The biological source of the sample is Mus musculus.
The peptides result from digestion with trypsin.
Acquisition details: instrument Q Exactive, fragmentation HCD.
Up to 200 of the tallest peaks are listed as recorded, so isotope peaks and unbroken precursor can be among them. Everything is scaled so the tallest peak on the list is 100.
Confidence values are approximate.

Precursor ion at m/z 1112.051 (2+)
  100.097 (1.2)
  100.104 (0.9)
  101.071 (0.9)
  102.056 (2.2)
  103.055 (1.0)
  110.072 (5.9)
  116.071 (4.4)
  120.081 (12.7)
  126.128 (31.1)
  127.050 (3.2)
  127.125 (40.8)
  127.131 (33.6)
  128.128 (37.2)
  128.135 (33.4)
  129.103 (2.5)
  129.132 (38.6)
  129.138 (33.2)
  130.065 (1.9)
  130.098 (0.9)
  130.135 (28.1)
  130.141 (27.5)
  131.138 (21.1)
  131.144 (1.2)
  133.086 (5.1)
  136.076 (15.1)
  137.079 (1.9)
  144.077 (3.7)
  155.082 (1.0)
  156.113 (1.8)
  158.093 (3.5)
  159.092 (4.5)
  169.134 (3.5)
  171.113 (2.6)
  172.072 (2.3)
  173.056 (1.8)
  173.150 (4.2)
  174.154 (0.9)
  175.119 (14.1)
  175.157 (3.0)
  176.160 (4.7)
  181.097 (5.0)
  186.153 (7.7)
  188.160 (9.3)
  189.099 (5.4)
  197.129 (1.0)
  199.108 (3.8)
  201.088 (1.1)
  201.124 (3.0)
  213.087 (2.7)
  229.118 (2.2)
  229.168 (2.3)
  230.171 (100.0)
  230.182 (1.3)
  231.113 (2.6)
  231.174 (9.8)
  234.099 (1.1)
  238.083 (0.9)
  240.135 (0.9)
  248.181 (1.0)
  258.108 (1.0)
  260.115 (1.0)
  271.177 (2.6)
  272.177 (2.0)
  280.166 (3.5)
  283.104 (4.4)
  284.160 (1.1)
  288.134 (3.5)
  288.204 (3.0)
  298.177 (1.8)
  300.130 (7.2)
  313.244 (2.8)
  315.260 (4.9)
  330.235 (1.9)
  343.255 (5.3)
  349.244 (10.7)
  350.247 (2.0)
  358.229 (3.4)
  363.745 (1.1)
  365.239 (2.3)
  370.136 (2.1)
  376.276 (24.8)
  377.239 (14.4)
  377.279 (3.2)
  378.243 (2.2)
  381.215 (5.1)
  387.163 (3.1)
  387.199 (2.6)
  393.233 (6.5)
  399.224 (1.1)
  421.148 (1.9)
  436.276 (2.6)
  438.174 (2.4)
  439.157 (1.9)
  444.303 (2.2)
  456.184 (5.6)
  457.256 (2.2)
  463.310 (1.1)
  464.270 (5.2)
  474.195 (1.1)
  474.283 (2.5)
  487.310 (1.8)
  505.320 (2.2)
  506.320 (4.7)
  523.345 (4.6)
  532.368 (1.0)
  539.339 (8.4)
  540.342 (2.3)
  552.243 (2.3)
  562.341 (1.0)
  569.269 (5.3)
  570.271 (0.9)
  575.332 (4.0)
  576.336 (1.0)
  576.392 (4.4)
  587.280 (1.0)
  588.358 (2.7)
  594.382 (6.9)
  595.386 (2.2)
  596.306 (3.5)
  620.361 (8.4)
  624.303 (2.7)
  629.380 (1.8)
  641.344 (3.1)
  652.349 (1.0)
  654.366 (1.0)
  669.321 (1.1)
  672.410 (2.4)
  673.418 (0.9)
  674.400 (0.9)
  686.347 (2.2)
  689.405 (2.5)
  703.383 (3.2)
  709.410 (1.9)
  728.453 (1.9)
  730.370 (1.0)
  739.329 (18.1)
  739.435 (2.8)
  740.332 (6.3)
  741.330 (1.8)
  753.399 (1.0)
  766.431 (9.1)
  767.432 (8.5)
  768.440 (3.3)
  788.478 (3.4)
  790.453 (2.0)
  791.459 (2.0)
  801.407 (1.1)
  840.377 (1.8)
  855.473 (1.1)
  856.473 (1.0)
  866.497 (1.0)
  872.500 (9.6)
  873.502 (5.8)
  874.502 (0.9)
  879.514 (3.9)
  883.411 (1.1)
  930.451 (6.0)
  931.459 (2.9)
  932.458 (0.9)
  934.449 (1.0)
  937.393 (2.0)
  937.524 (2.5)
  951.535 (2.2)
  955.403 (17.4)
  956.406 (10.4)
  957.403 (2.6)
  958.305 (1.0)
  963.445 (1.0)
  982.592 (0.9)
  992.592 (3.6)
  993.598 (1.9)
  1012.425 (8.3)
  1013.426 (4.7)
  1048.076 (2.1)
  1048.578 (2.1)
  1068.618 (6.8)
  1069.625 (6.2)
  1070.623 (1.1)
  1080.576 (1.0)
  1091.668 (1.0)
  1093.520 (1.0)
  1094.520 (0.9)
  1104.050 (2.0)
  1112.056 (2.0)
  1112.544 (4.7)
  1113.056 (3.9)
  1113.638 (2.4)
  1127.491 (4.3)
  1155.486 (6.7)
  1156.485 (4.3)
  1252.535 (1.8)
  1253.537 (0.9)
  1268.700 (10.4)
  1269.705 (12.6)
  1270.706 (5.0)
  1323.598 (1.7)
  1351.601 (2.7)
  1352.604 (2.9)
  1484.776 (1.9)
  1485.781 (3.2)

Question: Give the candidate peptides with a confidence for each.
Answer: (tmt)-FSC(cam)DTDGE(me)PVPTVTWLR, highly likely, 90%

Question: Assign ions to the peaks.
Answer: imm(F) = 120.081, reporter ion = 126.128, reporter ion = 127.125, reporter ion = 127.131, reporter ion = 128.128, reporter ion = 128.135, reporter ion = 129.132, reporter ion = 129.138, reporter ion = 130.135, reporter ion = 130.141, reporter ion = 131.138, reporter ion = 131.144, y1-NH3 = 158.093, imm(W) = 159.092, y1 = 175.119, cleaved tag = 230.171, cleaved tag 13C = 231.174, y2-NH3 = 271.177, int VPT-H2O = 280.166, y2 = 288.204, int VPT = 298.177, a1 = 349.244, a1 13C = 350.247, b1 = 377.239, b1 13C = 378.243, int PTVT = 399.224, a2 = 436.276, y3-NH3 = 457.256, b2 = 464.270, y3 = 474.283, y4 = 575.332, y4 13C = 576.336, a3 = 596.306, b3 = 624.303, y5 = 674.400, b4 = 739.329, b4 13C = 740.332, b4 13C2 = 741.330, b5 = 840.377, y7-NH3 = 855.473, y7-NH3 13C = 856.473, y7 = 872.500, y7 13C = 873.502, y7 13C2 = 874.502, b6-H2O = 937.393, b6 = 955.403, b6 13C = 956.406, b6 13C2 = 957.403, b7 = 1012.425, b7 13C = 1013.426, y9 = 1068.618, y9 13C = 1069.625, y9 13C2 = 1070.623, parent²⁺ = 1112.056, a8 = 1127.491, b8 = 1155.486, b8 13C = 1156.485, b9 = 1252.535, b9 13C = 1253.537, y11 = 1268.700, y11 13C = 1269.705, y11 13C2 = 1270.706, b10 = 1351.601, b10 13C = 1352.604, y13 = 1484.776, y13 13C = 1485.781

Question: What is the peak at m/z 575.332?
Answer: m/z 575.332, ion y4, the last 4 residues (TWLR), charge 1+.

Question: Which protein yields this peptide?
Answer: Titin (Ttn, A2ASS6), residues 34369 to 34385.